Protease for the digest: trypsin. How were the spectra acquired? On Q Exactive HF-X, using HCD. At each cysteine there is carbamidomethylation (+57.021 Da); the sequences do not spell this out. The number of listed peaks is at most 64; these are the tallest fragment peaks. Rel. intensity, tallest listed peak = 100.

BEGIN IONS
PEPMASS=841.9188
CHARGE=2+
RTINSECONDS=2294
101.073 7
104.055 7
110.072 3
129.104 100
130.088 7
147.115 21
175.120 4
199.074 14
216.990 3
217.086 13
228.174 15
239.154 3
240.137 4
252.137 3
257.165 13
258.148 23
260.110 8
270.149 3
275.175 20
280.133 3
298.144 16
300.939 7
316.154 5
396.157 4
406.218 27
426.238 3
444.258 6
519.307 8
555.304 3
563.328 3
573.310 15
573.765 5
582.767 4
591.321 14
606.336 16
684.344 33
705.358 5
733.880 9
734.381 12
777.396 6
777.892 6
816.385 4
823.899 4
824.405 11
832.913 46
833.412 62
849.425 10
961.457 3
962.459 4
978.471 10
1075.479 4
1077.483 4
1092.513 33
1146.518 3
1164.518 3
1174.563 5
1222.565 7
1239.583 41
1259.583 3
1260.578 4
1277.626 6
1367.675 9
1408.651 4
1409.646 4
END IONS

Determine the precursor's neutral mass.
The calculation (m/z − 1.00728) × 2 returns 1681.823 Da.

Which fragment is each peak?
{"y1 +K": 147.115, "y2 +Q": 275.175, "y3 +M": 406.218, "y4 +L": 519.307, "y5 +S": 606.336, "y7 +NE": 849.425, "y8 +E": 978.471, "y9 +N": 1092.513, "y10 +F": 1239.583, "y11 +K": 1367.675, "y11++": 684.344, "y12++ +V": 733.880, "y13++ +S": 777.396, "b2 +ES": 217.086, "b3 +V": 316.154, "b4 +K": 444.258, "b5 +F": 591.321, "b6 +N": 705.358, "b9 +ENE": 1077.483, "b10 +S": 1164.518, "b10++": 582.767, "b11 +L": 1277.626, "b12 +M": 1408.651, "y1-H2O": 129.104, "y1-NH3": 130.088, "y2-H2O": 257.165, "y2-NH3": 258.148, "y8-NH3": 961.457, "y9-NH3": 1075.479, "y10-NH3": 1222.565, "b2-H2O": 199.074, "b3-H2O": 298.144, "b4-H2O": 426.238, "b5-H2O": 573.310, "b10-H2O": 1146.518, "b10-H2O++": 573.765, "b11-NH3": 1260.578, "a5": 563.328, "precursor-H2O++": 832.913, "precursor-NH3++": 833.412, "internal VK": 228.174, "internal MQ": 260.110, "immonium Q": 101.073, "immonium M": 104.055, "y12++ iso1": 734.381, "y13++ iso1": 777.892, "b12 iso1": 1409.646}

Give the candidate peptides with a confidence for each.
ESVKFNENESLMQK
Confidence: high, 99%